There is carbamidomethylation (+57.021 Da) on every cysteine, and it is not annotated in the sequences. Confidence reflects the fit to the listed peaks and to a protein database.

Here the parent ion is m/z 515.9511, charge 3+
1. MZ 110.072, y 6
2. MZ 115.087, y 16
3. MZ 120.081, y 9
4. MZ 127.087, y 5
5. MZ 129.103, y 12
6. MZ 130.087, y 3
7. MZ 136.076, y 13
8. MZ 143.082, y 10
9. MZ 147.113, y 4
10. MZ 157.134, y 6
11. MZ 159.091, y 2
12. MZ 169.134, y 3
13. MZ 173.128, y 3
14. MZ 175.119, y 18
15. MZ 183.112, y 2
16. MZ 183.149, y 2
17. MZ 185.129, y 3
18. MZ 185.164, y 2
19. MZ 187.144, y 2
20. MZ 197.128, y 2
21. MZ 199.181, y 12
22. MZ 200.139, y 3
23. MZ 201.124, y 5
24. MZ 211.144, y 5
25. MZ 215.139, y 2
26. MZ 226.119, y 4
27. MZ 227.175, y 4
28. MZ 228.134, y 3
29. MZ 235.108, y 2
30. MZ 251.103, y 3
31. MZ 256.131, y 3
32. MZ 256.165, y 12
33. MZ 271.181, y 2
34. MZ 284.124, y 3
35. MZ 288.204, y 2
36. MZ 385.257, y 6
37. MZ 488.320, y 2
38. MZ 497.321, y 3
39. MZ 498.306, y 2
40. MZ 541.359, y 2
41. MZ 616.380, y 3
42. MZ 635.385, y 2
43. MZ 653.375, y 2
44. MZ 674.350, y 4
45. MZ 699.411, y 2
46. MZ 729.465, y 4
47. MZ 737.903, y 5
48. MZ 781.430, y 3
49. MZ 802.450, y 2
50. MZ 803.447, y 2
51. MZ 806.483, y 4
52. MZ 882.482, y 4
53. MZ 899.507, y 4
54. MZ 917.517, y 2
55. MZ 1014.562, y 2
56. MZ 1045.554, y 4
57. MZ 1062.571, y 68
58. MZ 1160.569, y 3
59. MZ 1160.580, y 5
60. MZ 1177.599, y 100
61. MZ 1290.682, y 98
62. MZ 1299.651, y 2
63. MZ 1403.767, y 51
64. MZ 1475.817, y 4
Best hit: AALLDYTQERPLR (confident, 99%)
Molecular formula: C68H112N20O21 | Share of listed intensity explained: 77% | Bond coverage: 10 of 12 | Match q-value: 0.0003 | Taxon: Enterobacter cloacae | Neutral mass: 1544.831 Da | Order not fixed by the main ion series: T7-E9
Fragment ions: {"175.119": "y1", "288.204": "y2", "385.257": "y3", "541.359": "y4", "271.181": "y4^2", "899.507": "y7", "1062.571": "y8", "1177.599": "y9", "1290.682": "y10", "1403.767": "y11", "737.903": "y12^2", "143.082": "b2", "256.165": "b3", "653.375": "y5-NH3", "781.430": "y6-NH3", "882.482": "y7-NH3", "1160.569": "y9-NH3", "115.087": "a2", "157.134": "internal-AL-CO", "183.149": "internal-PL-CO", "185.129": "internal-AL", "199.181": "internal-LL-CO", "211.144": "internal-PL", "227.175": "internal-LL", "136.076": "Imm-Y"}

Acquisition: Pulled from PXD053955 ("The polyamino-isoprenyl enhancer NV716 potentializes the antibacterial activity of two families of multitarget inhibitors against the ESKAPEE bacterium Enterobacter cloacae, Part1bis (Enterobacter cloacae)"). organism=Enterobacter cloacae. Sample details: strain: ATCC 23355; material: cell lysate; extract: streptavidin enrichment of click-labelled proteins. The digestion used trypsin. The mass spectrometer was Q Exactive Plus. Processing: isotope clusters collapsed and converted to charge 1; other peaks left as measured.